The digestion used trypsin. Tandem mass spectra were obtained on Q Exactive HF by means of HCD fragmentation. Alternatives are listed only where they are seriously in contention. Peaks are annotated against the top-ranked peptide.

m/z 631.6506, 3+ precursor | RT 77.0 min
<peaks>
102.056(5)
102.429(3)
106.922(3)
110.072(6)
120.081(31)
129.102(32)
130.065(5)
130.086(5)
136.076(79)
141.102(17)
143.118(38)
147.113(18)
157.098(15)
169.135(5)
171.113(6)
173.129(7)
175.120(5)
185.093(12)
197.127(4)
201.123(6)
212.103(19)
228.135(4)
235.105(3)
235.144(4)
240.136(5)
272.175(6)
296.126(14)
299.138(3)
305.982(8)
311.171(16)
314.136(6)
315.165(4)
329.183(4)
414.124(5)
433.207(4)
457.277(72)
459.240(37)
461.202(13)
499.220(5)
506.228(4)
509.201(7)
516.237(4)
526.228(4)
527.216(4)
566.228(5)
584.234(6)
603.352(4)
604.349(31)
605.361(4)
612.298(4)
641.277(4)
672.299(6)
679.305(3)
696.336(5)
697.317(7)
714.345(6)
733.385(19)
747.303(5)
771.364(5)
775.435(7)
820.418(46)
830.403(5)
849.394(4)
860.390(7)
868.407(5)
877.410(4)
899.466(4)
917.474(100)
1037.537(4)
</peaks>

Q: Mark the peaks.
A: 102.056 [imm. E], 120.081 [imm. F], 129.102 [y1-H2O], 130.086 [y1-NH3], 136.076 [imm. Y], 143.118 [a2], 147.113 [y1], 157.098 [int PS-CO], 169.135 [int VP-CO], 171.113 [b2], 173.129 [int IS-CO], 185.093 [int PS], 197.127 [int VP], 201.123 [int IS], 212.103 [int PN], 228.135 [int GGL], 240.136 [b3-H2O], 296.126 [int PSE-H2O], 311.171 [int PNV], 314.136 [int PSE], 315.165 [int ISN], 457.277 [y4], 459.240 [y8 2+], 461.202 [int PSEF], 526.228 [b6-H2O], 527.216 [b6-NH3], 584.234 [b7-NH3], 604.349 [y5], 672.299 [int PSEFPN], 696.336 [b8-H2O], 697.317 [b8-NH3], 714.345 [b8], 733.385 [y6], 820.418 [y7], 860.390 [b9-NH3], 877.410 [b9], 899.466 [y8-H2O], 917.474 [y8]

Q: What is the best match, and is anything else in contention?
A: GISNDGGLYVPSEFPNVK 0.99